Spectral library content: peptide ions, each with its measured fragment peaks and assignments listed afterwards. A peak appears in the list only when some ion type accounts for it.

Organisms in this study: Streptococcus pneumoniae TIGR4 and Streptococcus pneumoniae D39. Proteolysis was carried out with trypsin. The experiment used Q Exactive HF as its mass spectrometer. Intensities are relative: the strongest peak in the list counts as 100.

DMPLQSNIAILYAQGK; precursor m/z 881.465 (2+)
136.077;15 Y immonium
183.149;100 internal PL-CO
204.135;41 y(2)
211.144;54 internal PL
219.079;29 a(2)
242.148;17 internal LQ
247.076;28 b(2)
298.211;17 internal IAI
314.183;22 y(3)-H2O
315.167;56 y(3)-NH3
332.194;43 y(3)
339.202;94 internal PLQ
344.131;22 b(3)
386.197;20 y(4)-NH3
403.228;89 y(4)
566.292;67 y(5)
653.361;16 y(12)^2+
679.376;98 y(6)
792.448;41 y(7)
863.508;71 y(8)
1177.639;52 y(11)
Confidence: 0.99

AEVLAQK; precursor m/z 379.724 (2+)
72.081;58 V immonium
86.099;79 L/I immonium
101.071;19 Q immonium
102.055;49 E immonium
129.102;51 y(1)-H2O
130.088;16 y(1)-NH3
147.114;28 y(1)
173.092;100 a(2)
201.086;78 b(2)
258.144;38 y(2)-NH3
275.173;20 y(2)
346.208;47 y(3)
459.292;19 y(4)
558.361;26 y(5)
Confidence: 0.99